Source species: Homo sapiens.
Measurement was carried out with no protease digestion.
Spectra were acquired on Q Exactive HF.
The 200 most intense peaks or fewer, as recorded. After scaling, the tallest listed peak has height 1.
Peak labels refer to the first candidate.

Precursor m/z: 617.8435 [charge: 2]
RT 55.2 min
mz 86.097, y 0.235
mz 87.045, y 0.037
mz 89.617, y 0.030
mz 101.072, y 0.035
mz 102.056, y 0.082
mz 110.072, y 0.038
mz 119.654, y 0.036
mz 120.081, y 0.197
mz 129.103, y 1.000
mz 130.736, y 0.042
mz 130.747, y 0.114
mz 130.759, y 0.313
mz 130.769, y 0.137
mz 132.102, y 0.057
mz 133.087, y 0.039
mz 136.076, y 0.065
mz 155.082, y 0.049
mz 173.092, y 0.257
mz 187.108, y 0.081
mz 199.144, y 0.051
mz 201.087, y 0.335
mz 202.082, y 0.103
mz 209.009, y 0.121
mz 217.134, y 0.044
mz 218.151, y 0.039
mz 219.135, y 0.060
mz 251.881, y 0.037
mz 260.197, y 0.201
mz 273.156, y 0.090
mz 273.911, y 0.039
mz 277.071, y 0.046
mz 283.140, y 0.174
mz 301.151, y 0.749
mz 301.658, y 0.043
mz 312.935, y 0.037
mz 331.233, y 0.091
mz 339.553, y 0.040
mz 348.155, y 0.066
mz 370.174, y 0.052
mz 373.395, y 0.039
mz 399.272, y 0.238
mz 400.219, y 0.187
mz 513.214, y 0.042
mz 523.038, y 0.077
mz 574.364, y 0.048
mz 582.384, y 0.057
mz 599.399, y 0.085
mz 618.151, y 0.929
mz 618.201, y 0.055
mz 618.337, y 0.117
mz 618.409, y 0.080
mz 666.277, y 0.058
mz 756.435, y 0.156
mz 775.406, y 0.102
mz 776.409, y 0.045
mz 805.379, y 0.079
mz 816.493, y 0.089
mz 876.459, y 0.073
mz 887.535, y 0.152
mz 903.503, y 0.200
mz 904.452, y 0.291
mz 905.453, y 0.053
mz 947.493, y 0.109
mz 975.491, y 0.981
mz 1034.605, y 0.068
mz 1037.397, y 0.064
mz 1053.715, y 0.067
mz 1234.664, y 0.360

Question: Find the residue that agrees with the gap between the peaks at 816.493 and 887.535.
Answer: Taking the difference yields 71.042, in agreement with alanine (A), residue mass 71.037.

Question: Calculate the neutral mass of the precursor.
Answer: Evaluating 2 × (m/z − 1.00728) gives 1233.672 Da.

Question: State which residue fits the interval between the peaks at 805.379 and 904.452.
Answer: The step is 99.073; valine (V) has residue mass 99.068 and matches it.

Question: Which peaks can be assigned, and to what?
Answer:
132.102	y1
260.197	y2
331.233	y3
816.493	y7
887.535	y8
1034.605	y9
201.087	b2
348.155	b3
805.379	b7
904.452	b8
975.491	b9
173.092	a2
876.459	a8
947.493	a9
86.097	immonium L/I
102.056	immonium E
120.081	immonium F
905.453	b8 isotope

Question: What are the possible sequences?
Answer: AEFAERTVAKL, confident, 99%